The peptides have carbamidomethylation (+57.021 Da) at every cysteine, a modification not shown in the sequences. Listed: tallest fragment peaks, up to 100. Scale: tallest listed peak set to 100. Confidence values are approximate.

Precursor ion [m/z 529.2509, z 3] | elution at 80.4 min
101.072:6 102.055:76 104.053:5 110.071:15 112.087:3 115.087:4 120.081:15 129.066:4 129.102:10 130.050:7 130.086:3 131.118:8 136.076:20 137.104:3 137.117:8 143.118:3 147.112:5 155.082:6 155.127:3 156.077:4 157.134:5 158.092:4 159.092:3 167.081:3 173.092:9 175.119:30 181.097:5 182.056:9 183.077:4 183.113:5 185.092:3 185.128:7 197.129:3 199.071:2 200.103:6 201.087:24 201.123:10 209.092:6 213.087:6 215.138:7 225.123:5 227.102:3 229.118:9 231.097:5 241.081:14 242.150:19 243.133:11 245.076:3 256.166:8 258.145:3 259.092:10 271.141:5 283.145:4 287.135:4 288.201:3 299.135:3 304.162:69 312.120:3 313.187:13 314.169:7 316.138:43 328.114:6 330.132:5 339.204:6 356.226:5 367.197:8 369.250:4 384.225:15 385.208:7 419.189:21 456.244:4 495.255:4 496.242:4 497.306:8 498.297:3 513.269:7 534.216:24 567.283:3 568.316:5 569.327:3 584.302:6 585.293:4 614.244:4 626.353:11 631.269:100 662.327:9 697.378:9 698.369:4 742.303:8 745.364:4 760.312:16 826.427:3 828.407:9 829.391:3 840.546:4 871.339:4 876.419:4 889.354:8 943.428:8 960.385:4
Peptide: LQAALEAEEPDDER (very high, 99%)
Modified residues: none | Molecular formula: C65H104N18O28 | Monoisotopic mass: 1584.7267 Da | Precursor error: +2.6 ppm | Explained intensity: 69% | Bond coverage: 12 of 13 | Order not shown by the fragments: L1-Q2
Assignments: 101.07 = Imm-Q, 102.06 = Imm-E, 112.09 = Imm-R-NH3, 157.13 = int(AL-CO), 158.09 = y(1)-NH3, 173.09 = int(EA-CO), 175.12 = y(1), 183.08 = int(EA-H2O), 185.09 = int(PD-CO), 185.13 = int(AL), 200.10 = int(QA), 201.09 = int(EA), 209.09 = int(EP-H2O), 213.09 = int(PD), 215.14 = int(LE-CO), 225.12 = b(2)-NH3, 227.10 = int(EP), 231.10 = int(EE-CO), 241.08 = int(EE-H2O), 242.15 = b(2), 243.13 = int(LE), 245.08 = int(DE), 256.17 = int(AAL), 259.09 = int(EE), 271.14 = int(QAA), 287.14 = y(2)-NH3, 304.16 = y(2), 312.12 = int(EAE-H2O), 313.19 = b(3), 314.17 = int(ALE), 316.14 = y(5)(2+), 328.11 = int(PDD), 330.13 = int(EAE), 367.20 = b(4)-NH3, 384.23 = b(4), 385.21 = int(AALE), 419.19 = y(3), 497.31 = b(5), 534.22 = y(4), 614.24 = y(5)-NH3, 626.35 = b(6), 631.27 = y(5), 742.30 = y(6)-H2O, 760.31 = y(6), 826.43 = b(8), 871.34 = y(7)-H2O, 889.35 = y(7), 960.39 = y(8)

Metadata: The sample was sourced from Homo sapiens. Proteins were cut into peptides with trypsin. Frag. method: HCD.